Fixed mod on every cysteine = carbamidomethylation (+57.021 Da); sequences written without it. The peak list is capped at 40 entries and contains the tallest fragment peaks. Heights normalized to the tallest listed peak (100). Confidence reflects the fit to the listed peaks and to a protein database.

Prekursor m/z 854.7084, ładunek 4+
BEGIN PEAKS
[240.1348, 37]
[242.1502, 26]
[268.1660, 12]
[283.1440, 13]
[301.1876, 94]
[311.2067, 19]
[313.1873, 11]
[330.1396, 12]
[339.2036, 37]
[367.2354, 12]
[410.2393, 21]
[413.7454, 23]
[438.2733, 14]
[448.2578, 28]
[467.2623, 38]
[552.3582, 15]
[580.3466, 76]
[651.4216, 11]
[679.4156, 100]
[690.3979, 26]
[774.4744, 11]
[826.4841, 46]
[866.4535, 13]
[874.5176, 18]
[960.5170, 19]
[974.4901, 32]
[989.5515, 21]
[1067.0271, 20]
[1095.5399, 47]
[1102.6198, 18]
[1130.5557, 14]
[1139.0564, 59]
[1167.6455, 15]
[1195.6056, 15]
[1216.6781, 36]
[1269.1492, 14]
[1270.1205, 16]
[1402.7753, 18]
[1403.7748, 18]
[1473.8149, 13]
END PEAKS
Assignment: TVPAAVAGIVFLSGGQSEEEASVNLDAINKFPGK
ID confidence: probable, 90%
Not ruled out: none
Modifications: none; Chemical formula: C152H243N39O50; Calculated mass: 3414.7671 Da; Precursor error: +10.9 ppm; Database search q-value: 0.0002; Order taken from the database: T1-V10, G15-Q16, S17-E18, S22-V23, A27-I28, N29-K30, P32-K34
Peak labels: 240.13: internal PAA | 242.15: internal AAV | 268.17: internal VPA | 301.19: y3 | 313.19: internal AAVA | 330.14: internal SGGQ | 339.20: internal VPAA | 410.24: internal PAAVA | 448.26: y4 | 467.26: internal PAAVAG | 690.40: y6 | 866.45: y16++ | 874.52: y8 | 974.49: y18++ | 989.55: y9 | 1067.03: y20++ | 1095.54: y21++ | 1102.62: y10 | 1130.56: y22-NH3++ | 1139.06: y22++ | 1195.61: y23++ | 1216.68: y11 | 1269.15: y24++ | 1402.78: y13 | 1403.77: y13 13C | 1473.81: y14

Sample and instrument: Proteins were subjected to digestion with trypsin. Tandem mass spectra were obtained on Q Exactive HF.